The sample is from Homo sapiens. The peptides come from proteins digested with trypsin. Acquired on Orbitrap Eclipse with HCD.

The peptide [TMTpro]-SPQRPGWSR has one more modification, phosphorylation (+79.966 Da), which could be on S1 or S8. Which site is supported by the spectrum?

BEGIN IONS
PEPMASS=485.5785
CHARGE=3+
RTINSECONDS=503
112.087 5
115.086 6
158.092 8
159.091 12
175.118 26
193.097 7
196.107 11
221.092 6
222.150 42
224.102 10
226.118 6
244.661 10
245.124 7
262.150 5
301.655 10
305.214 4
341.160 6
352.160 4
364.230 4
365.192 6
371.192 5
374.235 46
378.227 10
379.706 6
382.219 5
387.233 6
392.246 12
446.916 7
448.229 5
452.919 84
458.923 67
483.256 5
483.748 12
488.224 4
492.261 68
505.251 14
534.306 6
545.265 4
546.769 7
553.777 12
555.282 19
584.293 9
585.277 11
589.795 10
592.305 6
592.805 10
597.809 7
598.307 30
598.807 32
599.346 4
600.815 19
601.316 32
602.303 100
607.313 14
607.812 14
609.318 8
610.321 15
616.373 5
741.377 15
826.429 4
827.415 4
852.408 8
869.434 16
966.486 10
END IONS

Answer: S1 ([TMTpro]-S[Phospho]PQRPGWSR). Ion(s) y8++ at 492.261, y4+ at 505.251 and y5+ at 602.303: match for S1, no match for S8.

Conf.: 0.99
Assigned peaks:
immonium R-NH3	112.087
y1-NH3+	158.092
immonium W	159.091
y1+	175.118
internal PQ	226.118
y2-NH3+	245.124
y2+	262.150
y5++	301.655
whole tag	305.214
internal PGW	341.160
y6-NH3++	371.192
b4-H3PO4++	378.227
y6++	379.706
internal PQR	382.219
y3+	448.229
precursor-H3PO4+++	452.919
y8-H2O++	483.256
y8-NH3++	483.748
y4-NH3+	488.224
y8++	492.261
y4+	505.251
y5-H2O+	584.293
y5-NH3+	585.277
b3-H3PO4+	599.346
y5+	602.303
y6-NH3+	741.377
y7-NH3+	869.434
y8-NH3+	966.486